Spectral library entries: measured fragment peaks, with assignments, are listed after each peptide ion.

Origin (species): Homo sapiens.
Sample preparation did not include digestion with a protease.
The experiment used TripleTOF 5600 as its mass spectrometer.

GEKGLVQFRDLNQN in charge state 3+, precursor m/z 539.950
MZ: 120.082 | y: 23 | ann: Imm-F
MZ: 129.100 | y: 41
MZ: 129.108 | y: 18
MZ: 133.058 | y: 50
MZ: 240.129 | y: 17
MZ: 243.108 | y: 29 | ann: y2-H2O
MZ: 261.120 | y: 12 | ann: y2
MZ: 261.127 | y: 12
MZ: 278.672 | y: 13
MZ: 299.206 | y: 11 | ann: int. KGL
MZ: 322.184 | y: 13
MZ: 372.192 | y: 16 | ann: b4
MZ: 453.110 | y: 11
MZ: 457.260 | y: 10
MZ: 457.272 | y: 17
MZ: 485.266 | y: 48
MZ: 485.273 | y: 12 | ann: b5
MZ: 508.291 | y: 17 | ann: b9^2+
MZ: 534.281 | y: 24 | ann: parent-NH3^3+
MZ: 556.358 | y: 23
MZ: 565.797 | y: 18
MZ: 565.805 | y: 15 | ann: b10^2+
MZ: 584.330 | y: 30
MZ: 584.339 | y: 29 | ann: b6
MZ: 584.346 | y: 27
MZ: 584.358 | y: 12
MZ: 617.341 | y: 18
MZ: 622.337 | y: 36 | ann: b11^2+
MZ: 622.365 | y: 15
MZ: 646.333 | y: 23
MZ: 679.252 | y: 28
MZ: 682.370 | y: 12
MZ: 708.309 | y: 16
MZ: 712.399 | y: 21 | ann: b7
MZ: 734.881 | y: 13 | ann: b13-NH3^2+
MZ: 734.900 | y: 16
MZ: 743.396 | y: 78 | ann: b13^2+
MZ: 757.363 | y: 20
MZ: 774.380 | y: 25
MZ: 774.408 | y: 16
MZ: 816.433 | y: 23
MZ: 816.445 | y: 13
MZ: 847.346 | y: 11
MZ: 854.404 | y: 11
MZ: 855.366 | y: 23
MZ: 855.385 | y: 13
MZ: 867.411 | y: 11
MZ: 871.413 | y: 11
MZ: 872.502 | y: 11
MZ: 873.471 | y: 11
MZ: 889.436 | y: 11
MZ: 902.432 | y: 14
MZ: 965.457 | y: 12
MZ: 966.378 | y: 10
MZ: 966.402 | y: 28
MZ: 969.552 | y: 25
MZ: 982.424 | y: 11
MZ: 983.432 | y: 18
MZ: 984.504 | y: 11
MZ: 986.530 | y: 12
MZ: 986.555 | y: 12
MZ: 1001.531 | y: 14
MZ: 1001.546 | y: 14
MZ: 1015.578 | y: 36 | ann: b9
MZ: 1017.490 | y: 12 | ann: y8-NH3
MZ: 1043.549 | y: 22
MZ: 1043.557 | y: 14
MZ: 1043.585 | y: 22
MZ: 1060.600 | y: 11
MZ: 1074.647 | y: 12
MZ: 1078.552 | y: 18
MZ: 1078.564 | y: 42
MZ: 1078.594 | y: 26
MZ: 1111.699 | y: 19
MZ: 1143.599 | y: 11
MZ: 1171.613 | y: 11
MZ: 1171.637 | y: 11
MZ: 1171.646 | y: 11
MZ: 1171.658 | y: 34
MZ: 1171.681 | y: 11
MZ: 1215.656 | y: 16
MZ: 1221.566 | y: 14
MZ: 1229.656 | y: 18
MZ: 1241.357 | y: 14
MZ: 1243.648 | y: 27
MZ: 1243.690 | y: 43 | ann: b11
MZ: 1243.706 | y: 27
MZ: 1357.641 | y: 26
MZ: 1357.694 | y: 100
MZ: 1357.719 | y: 58 | ann: b12
MZ: 1357.752 | y: 41
MZ: 1374.752 | y: 25
MZ: 1423.490 | y: 12
MZ: 1444.723 | y: 16
MZ: 1485.738 | y: 30
MZ: 1485.764 | y: 85 | ann: b13
MZ: 1485.826 | y: 47
MZ: 1566.751 | y: 11
MZ: 1600.804 | y: 58
MZ: 1600.853 | y: 35
Conf.: confident, 99%